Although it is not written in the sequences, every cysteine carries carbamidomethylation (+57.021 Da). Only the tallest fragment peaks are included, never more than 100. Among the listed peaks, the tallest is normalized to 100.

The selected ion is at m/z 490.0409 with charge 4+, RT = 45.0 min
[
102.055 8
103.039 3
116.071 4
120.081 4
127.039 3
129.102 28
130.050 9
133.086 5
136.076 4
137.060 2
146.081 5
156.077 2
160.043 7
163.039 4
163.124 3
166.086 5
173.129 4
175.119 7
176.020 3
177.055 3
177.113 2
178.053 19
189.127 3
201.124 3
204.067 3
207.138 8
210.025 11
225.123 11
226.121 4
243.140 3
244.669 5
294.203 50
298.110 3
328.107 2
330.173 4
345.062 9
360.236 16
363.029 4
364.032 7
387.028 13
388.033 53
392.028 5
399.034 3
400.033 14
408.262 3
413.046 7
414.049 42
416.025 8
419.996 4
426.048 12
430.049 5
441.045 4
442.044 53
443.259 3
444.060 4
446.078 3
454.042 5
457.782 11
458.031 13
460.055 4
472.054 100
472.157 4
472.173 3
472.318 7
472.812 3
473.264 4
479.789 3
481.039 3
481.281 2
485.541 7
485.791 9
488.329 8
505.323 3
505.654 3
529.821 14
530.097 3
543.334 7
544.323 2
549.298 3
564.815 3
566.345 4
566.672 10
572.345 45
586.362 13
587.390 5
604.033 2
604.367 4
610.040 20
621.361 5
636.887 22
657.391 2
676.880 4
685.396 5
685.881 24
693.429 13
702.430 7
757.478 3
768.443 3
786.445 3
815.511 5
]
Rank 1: (ac)-SLSNKLTLDKLDVKGKR
Confidence in the match: 0.99
Other possibilities: none
PTMs: acetylation on the N-terminus
Precursor mass error: -1.2 ppm
Matched intensity: 38%
Bonds covered: 14 of 16
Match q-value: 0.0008
From protein: Phosphoglycerate kinase 1 (PGK1, P00558)
Stretches of unproven order: D9-K10, G15-K16
Fragment matches:
- y5(2+), 294.203
- y15(3+), 572.345
- b12(2+), 685.881
- y11(2+), 636.887
- y16(3+), 610.040
- y3, 360.236
- y9(2+), 529.821
- y12(2+), 693.429
- y16(4+)+i, 458.031
- y10(2+), 586.362
- y16(4+), 457.782
- b2-18, 225.123
- b1, 130.050
- precursor-17(4+), 485.791
- y4, 488.329
- a1, 102.055
- precursor-18(4+), 485.541
- y1, 175.119
- y14(3+), 543.334
- y6, 702.430
- y4(2+), 244.669
- b6, 685.396
- y7, 815.511
- b12-18(2+), 676.880
- internal LSNK, 443.259
- y13(2+), 757.478
- y13(3+)+i, 505.654
- b7, 786.445
- y7(2+), 408.262
- y13(3+), 505.323
- a6, 657.391

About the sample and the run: Sampled organism(s): Homo sapiens. The sample: genotype: CPE knockout. Protease treatment was omitted before the peptides were measured. Note that the instrument was Orbitrap Exploris 480.